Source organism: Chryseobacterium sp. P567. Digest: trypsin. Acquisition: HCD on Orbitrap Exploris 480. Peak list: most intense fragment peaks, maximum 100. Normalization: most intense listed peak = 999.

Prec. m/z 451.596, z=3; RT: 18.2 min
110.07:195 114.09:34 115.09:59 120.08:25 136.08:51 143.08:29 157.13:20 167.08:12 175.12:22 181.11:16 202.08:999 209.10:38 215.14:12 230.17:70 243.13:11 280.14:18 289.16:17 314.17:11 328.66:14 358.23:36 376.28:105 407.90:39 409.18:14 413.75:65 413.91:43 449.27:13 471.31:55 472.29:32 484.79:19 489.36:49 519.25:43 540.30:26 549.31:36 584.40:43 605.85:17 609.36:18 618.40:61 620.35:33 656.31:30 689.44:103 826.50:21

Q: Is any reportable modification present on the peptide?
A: Yes, as follows: a TMT 6/10/11-plex tag on K11.

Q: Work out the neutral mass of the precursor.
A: 1351.766 Da, found by subtracting 1.00728 from the m/z and multiplying the difference by 3.

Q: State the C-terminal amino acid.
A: Lysine, K.

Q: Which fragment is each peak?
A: 376.28: y1 +K[TMT6plex]; 489.36: y2 +L; 618.40: y3 +E; 689.44: y4 +A; 826.50: y5 +H; 413.75: y5++; 449.27: y6++ +A; 484.79: y7++ +A; 549.31: y8++ +E; 605.85: y9++ +I; 143.08: b2 +AA; 540.30: y8-H2O++; 115.09: a2; 280.14: internal AAH; 314.17: internal AIE; 409.18: internal EAAH; 110.07: Imm-H; 230.17: cleaved tag

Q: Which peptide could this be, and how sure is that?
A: {"AAIEAAHAELK[TMT6plex]": "confident"}

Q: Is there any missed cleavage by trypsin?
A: None.